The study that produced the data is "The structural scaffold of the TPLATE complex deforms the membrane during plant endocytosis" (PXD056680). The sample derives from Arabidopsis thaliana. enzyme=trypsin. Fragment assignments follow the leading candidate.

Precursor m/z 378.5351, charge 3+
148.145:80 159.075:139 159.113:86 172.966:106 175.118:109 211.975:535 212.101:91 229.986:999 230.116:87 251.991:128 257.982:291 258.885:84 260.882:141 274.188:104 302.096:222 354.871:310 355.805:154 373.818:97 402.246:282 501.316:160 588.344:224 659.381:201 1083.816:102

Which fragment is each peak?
[(175.118, "y1"), (274.188, "y2"), (402.246, "y3"), (501.316, "y4"), (588.344, "y5"), (659.381, "y6"), (159.075, "b2"), (230.116, "b3"), (212.101, "b3-H2O")]

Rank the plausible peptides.
ASAASSASVQVR (confidence 0.99)

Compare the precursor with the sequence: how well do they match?
theoretical_mz=378.5352; error=-0.2 ppm.

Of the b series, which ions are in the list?
b2 and b3.

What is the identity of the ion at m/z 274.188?
It is y2 at m/z 274.188: the last 2 residues (VR), charge 1+.